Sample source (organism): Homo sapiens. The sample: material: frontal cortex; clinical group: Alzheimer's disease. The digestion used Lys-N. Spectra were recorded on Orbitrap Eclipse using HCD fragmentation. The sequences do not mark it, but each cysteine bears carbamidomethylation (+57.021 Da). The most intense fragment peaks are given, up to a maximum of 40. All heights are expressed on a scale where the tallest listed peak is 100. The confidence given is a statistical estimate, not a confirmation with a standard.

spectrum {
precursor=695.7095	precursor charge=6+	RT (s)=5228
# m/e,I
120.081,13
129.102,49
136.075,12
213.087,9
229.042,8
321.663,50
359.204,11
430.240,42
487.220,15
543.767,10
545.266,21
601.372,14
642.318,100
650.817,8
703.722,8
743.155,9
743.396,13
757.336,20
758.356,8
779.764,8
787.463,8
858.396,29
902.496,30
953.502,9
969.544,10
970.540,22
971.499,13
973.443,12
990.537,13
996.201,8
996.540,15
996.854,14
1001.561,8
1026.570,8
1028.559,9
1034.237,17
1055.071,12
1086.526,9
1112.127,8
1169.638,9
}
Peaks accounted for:
Imm-Y 136.075
int DP 213.087
y6++ 321.663
y3+ 359.204
y4+ 430.240
y5+ 545.266
y6+ 642.318
b19+++ 703.722
y7+ 757.336
b21+++ 779.764
y8+ 858.396
b27+++ 996.201
b27+++ 13C 996.540
b18++ 1026.570
b19++ 1055.071
Candidate peptides:
- KVLTPTQVKNRPTSISWDGLDSGKLYTLVLTDPDAPSR | 0.90
Elemental formula: C185H302N50O59
Theoretical neutral mass: 4168.2168 Da
Precursor mass error: -0.8 ppm
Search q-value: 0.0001
Source protein: Phosphatidylethanolamine-binding protein 1 (PEBP1, P30086)
Organism: Homo sapiens
Residues whose order the peaks leave open: K1-D18, L20-D21, S22-T27, L28-L30, P36-R38